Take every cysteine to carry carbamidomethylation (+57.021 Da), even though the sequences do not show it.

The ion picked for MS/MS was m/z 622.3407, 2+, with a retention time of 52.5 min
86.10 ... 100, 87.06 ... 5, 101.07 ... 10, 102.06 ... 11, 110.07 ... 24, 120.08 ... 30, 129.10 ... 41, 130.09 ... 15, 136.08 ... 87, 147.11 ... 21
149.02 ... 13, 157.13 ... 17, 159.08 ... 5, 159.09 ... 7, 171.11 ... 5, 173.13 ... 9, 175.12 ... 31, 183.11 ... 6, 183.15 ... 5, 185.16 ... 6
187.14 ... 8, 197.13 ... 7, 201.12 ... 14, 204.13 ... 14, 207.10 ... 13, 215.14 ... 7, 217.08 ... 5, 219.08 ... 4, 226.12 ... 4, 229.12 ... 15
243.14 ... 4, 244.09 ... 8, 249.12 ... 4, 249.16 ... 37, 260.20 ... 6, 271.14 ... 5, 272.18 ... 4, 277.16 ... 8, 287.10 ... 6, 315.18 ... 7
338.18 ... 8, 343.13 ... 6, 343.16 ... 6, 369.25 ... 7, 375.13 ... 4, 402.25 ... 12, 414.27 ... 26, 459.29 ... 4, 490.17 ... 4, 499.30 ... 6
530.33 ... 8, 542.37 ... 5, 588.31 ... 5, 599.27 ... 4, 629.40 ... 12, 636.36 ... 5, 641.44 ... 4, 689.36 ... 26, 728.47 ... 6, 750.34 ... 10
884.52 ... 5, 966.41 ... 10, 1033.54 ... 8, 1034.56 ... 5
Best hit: IDMNEVKPIGK, 0.99
Modified residues: none
Calculated mass: 1242.6642 Da
Error: +2.1 ppm
Explained intensity: 35%
Cleavages seen: 7 of 10
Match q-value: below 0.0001
Neutral mass: 1242.667 Da
Stretches of unproven order: I1-D2, N4-E5, P8-I9
Matched peaks:
- y1+, 147.11
- y2+, 204.13
- y4+, 414.27
- y5+, 542.37
- y6+, 641.44
- y8+, 884.52
- b2+, 229.12
- y1-H2O+, 129.10
- y1-NH3+, 130.09
- a2+, 201.12
- int NEV, 343.16
- int MNE, 375.13
- Imm-L/I, 86.10
- Imm-N, 87.06
- Imm-E, 102.06

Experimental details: The sample analysed here came from Schistosoma mansoni. Sample details: material: male head; time: adult, 45 days after mouse infection; sex: male. Proteins were digested with trypsin.